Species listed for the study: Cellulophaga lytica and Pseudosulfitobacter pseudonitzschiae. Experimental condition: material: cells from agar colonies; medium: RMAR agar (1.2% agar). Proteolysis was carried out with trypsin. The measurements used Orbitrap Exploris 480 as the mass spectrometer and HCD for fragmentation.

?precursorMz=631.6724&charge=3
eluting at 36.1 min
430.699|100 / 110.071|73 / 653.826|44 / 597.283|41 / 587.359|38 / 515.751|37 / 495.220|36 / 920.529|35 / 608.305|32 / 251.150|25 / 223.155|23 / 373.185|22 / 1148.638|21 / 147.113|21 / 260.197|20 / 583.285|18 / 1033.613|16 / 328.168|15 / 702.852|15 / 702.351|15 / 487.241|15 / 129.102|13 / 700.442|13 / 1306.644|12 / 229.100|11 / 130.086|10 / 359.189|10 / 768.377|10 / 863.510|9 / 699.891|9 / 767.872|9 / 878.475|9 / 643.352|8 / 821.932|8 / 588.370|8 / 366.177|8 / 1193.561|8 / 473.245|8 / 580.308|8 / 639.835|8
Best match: HIEDLHDLGYLPMVIK (confidence 99%)
Calculated mass: 1891.9866 Da; Precursor mass error: +4.6 ppm; Intensity explained: 94%; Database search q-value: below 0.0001; Species: Cellulophaga lytica
Annotation: Imm-H 110.071, y1-18 129.102, y1-17 130.086, y1 147.113, a2 223.155, int PM 229.100, b2 251.150, y2 260.197, int PMV 328.168, int DLH 366.177, b6^2+ 373.185, b7^2+ 430.699, b8^2+ 487.241, b4 495.220, b9^2+ 515.751, a5 580.308, y5 587.359, b10^2+ 597.283, b5 608.305, y11^2+ 643.352, b11^2+ 653.826, y12^2+ 699.891, y6 700.442, b12^2+ 702.351, b12^2+ M+1 702.852, b13^2+ 767.872, b13^2+ M+1 768.377, y14^2+ 821.932, y7 863.510, y15^2+ 878.475, y8 920.529, y9 1033.613, y10 1148.638, b10 1193.561, b11 1306.644